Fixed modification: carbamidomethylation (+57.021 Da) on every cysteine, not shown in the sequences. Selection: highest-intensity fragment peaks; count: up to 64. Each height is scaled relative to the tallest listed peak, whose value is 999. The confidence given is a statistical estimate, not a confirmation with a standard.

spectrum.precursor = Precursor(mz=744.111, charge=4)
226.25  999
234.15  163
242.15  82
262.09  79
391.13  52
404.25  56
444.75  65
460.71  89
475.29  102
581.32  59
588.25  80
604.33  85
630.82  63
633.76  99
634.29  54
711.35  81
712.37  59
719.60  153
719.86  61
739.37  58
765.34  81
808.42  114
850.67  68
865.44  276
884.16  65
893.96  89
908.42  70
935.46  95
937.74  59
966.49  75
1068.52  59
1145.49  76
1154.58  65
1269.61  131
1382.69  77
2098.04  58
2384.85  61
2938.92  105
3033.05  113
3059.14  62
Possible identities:
#1 NM[Oxidation]ITGTSQADCAVLIIDSTTGGFEAGISK: 90%
PTMs: oxidation on M2 | Calculated mass: 2972.4107 Da | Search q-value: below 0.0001 | Observed mass: 2972.415 Da | Order not shown by the fragments: N1-M2, I3-T6, S7-I15, S18-T19, G22-F23, G26-I27, S28-K29
Explained peaks: 234.15 is y2, 242.15 is int AGI, 262.09 is b2, 404.25 is y4, 475.29 is y5, 604.33 is y6, 634.29 is b6, 808.42 is y8, 865.44 is y9, 966.49 is y10, 1154.58 is y12, 1269.61 is y13, 1382.69 is y14

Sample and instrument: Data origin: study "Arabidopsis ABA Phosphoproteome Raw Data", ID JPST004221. Sample source (organism): Arabidopsis thaliana. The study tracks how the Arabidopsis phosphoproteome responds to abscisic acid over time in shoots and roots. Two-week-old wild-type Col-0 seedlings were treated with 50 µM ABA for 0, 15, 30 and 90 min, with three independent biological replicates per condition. Digestion was done with trypsin. These are HCD spectra acquired on Q Exactive.